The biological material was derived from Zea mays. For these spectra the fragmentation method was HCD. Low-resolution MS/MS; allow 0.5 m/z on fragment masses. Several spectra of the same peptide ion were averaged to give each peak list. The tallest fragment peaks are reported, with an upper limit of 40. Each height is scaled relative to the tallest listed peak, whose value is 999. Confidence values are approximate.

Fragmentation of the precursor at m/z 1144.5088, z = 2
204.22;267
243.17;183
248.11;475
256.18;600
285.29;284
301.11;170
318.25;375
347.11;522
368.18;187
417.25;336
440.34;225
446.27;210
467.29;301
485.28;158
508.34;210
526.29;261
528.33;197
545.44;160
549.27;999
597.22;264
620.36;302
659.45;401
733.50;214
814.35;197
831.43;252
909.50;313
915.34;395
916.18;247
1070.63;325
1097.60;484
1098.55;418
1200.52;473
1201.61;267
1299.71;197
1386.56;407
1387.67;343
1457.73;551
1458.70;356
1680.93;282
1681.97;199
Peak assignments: 204.22: y2 +GK; 318.25: y3 +N; 417.25: y4 +V; 545.44: y5 +Q; 659.45: y6 +N; 909.50: y8 +SY; 1200.52: y10 +MC(cam); 1299.71: y11 +V; 1386.56: y12 +S; 1457.73: y13 +A; 248.11: b2 +SC(cam); 347.11: b3 +V; 446.27: b4 +V; 831.43: b8; 301.11: y3-NH3; 528.33: y5-NH3; 814.35: b8-NH3; 1070.63: b11-H2O; 1387.67: y12 M+1; 1458.70: y13 M+1
Likeliest peptide: SC(cam)VVDGNVASVMC(cam)SYNQVNGK
How sure: confident, 99%
Chemical formula: C92H150N28O34S3
Matched intensity: 50%
Cleavages seen: 13 of 20
Residues whose order the peaks leave open: S1-C2, D5-V8, M12-C13, S14-Y15, G20-K21